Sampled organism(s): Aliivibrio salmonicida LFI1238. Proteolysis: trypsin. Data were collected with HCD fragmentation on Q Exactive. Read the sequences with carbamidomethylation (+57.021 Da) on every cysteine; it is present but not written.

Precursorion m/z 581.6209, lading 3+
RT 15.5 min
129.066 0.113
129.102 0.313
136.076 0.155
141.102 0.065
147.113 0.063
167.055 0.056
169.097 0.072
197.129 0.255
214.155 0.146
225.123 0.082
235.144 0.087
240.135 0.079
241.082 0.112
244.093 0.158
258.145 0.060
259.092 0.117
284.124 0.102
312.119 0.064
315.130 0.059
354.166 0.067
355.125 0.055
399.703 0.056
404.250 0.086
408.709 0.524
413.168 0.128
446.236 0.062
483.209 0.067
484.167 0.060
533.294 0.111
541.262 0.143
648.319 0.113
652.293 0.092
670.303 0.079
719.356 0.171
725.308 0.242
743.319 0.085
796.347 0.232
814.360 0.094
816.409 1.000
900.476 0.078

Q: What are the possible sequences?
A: QIEEAGDALPADEKEK 0.99

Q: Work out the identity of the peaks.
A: 816.409 (y7) | 408.709 (y7 2+) | 129.102 (y1-H2O) | 725.308 (b7-H2O) | 796.347 (b8-H2O) | 719.356 (y6) | 244.093 (int. AGD) | 214.155 (a2) | 541.262 (int. PADEK) | 413.168 (int. PADE) | 259.092 (int. EE) | 648.319 (y5) | 129.066 (int. AG) | 241.082 (int. EE-H2O) | 533.294 (y4) | 284.124 (int. PAD) | 814.360 (b8) | 404.250 (y3) | 743.319 (b7) | 225.123 (b2-NH3) | 670.303 (int. PADEKE) | 169.097 (int. PA) | 483.209 (b4-NH3) | 354.166 (b3-NH3) | 141.102 (int. PA-CO) | 147.113 (y1) | 258.145 (y2-H2O) | 315.130 (int. AGDA) | 399.703 (y7-H2O 2+)